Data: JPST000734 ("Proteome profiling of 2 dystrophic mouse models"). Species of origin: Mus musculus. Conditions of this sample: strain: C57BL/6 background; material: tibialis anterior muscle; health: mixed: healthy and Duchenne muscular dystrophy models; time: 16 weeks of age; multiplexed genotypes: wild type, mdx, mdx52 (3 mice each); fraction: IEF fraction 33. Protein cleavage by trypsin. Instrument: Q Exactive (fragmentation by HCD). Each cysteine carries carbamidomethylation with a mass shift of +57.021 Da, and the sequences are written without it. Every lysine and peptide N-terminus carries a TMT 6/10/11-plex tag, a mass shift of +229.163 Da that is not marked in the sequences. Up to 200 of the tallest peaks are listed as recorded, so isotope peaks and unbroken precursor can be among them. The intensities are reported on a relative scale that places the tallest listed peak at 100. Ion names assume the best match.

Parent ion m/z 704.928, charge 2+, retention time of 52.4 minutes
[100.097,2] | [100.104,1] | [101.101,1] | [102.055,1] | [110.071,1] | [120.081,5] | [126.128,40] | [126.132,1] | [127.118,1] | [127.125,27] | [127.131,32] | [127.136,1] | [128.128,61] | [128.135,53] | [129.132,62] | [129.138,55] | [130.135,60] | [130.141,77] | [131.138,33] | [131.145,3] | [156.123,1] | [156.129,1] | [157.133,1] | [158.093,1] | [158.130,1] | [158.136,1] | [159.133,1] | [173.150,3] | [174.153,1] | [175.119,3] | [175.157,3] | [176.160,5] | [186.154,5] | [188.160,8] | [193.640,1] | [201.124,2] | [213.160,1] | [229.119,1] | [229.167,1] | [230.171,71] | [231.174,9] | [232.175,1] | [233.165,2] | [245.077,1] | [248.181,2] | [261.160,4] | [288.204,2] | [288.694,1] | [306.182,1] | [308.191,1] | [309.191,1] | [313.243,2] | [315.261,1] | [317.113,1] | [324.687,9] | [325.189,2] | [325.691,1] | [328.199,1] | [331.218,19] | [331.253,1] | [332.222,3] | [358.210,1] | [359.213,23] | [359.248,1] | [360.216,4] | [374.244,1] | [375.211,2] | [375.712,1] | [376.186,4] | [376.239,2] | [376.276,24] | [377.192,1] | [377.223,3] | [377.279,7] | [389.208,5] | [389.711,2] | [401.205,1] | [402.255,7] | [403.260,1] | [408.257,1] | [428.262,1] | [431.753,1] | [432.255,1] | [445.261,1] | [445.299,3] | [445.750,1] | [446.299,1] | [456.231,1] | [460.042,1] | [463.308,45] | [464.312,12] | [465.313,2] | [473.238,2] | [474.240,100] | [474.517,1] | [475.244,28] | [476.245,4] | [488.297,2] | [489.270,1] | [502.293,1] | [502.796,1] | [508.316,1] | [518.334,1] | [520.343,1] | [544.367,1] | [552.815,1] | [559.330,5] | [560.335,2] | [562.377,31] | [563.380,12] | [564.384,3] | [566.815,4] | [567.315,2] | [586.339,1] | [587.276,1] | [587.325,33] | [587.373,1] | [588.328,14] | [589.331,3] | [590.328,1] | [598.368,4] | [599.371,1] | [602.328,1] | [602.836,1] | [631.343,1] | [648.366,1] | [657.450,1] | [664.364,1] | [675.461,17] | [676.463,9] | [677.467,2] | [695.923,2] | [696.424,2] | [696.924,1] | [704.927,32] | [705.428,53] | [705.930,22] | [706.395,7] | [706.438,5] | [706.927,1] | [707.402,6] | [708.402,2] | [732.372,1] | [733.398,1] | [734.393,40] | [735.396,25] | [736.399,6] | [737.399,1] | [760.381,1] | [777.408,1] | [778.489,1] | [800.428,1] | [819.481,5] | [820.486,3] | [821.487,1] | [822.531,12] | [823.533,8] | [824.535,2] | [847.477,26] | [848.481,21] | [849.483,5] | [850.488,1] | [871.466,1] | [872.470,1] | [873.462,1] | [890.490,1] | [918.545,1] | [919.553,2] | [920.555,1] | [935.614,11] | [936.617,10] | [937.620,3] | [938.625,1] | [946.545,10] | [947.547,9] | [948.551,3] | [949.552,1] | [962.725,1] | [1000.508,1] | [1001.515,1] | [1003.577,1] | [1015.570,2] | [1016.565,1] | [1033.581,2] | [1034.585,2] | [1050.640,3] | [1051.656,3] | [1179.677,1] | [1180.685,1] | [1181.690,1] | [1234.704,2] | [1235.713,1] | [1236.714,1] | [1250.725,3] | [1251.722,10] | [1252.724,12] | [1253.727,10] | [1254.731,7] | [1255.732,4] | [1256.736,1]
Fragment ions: 376.276 = y1+ +K, 463.308 = y2+ +S, 562.377 = y3+ +V, 675.461 = y4+ +I, 822.531 = y5+ +F, 935.614 = y6+ +L, 1050.640 = y7+ +D, 359.213 = b1+ +E, 474.240 = b2+ +D, 587.325 = b3+ +L, 734.393 = b4+ +F, 847.477 = b5+ +I, 946.545 = b6+ +V, 1033.581 = b7+ +S, 359.248 = y1-NH3+, 445.299 = y2-H2O+, 544.367 = y3-H2O+, 657.450 = y4-H2O+, 456.231 = b2-H2O+, 1015.570 = b7-H2O+, 331.218 = a1+, 559.330 = a3+, 706.395 = a4+, 819.481 = a5+, 918.545 = a6+, 695.923 = p-H2O++, 704.927 = p++, 201.124 = internal DL-CO, 213.160 = internal IV, 229.119 = internal DL, 233.165 = internal LF-CO, 261.160 = internal LF, 374.244 = internal LFI, 376.186 = internal DLF, 489.270 = internal DLFI, 102.055 = E immonium, 120.081 = F immonium, 230.171 = cleaved tag, 126.128 = tag reporter, 126.132 = tag reporter, 127.118 = tag reporter, 127.125 = tag reporter, 127.131 = tag reporter, 127.136 = tag reporter, 128.128 = tag reporter, 128.135 = tag reporter, 129.132 = tag reporter, 129.138 = tag reporter, 130.135 = tag reporter, 130.141 = tag reporter, 131.138 = tag reporter, 131.145 = tag reporter, 231.174 = cleaved tag 13C, 232.175 = cleaved tag 13C2, 332.222 = a1+ 13C, 360.216 = b1+ 13C, 377.192 = internal DLF 13C, 377.279 = y1+ 13C, 446.299 = y2-H2O+ 13C, 464.312 = y2+ 13C, 465.313 = y2+ 13C2, 475.244 = b2+ 13C, 476.245 = b2+ 13C2, 560.335 = a3+ 13C, 563.380 = y3+ 13C, 564.384 = y3+ 13C2, 588.328 = b3+ 13C, 589.331 = b3+ 13C2, 676.463 = y4+ 13C, 677.467 = y4+ 13C2, 696.424 = p-H2O++ 13C, 696.924 = p-H2O++ 13C2, 705.428 = p++ 13C, 705.930 = p++ 13C2, 706.438 = p++ 13C3, 707.402 = a4+ 13C, 708.402 = a4+ 13C2, 735.396 = b4+ 13C, 736.399 = b4+ 13C2, 737.399 = b4+ 13C3, 820.486 = a5+ 13C, 821.487 = a5+ 13C2, 823.533 = y5+ 13C, 824.535 = y5+ 13C2, 848.481 = b5+ 13C, 849.483 = b5+ 13C2, 850.488 = b5+ 13C3, 936.617 = y6+ 13C, 937.620 = y6+ 13C2, 938.625 = y6+ 13C3, 947.547 = b6+ 13C, 948.551 = b6+ 13C2, 949.552 = b6+ 13C3, 1016.565 = b7-H2O+ 13C, 1034.585 = b7+ 13C
Assignment: EDLFIVSK
ID confidence: 99%
Chemical formula: C60[13C]8H111N11[15N]2O18
Explained intensity: 88%
Bond coverage: 7 of 7
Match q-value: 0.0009
Order not fixed by the main ion series: none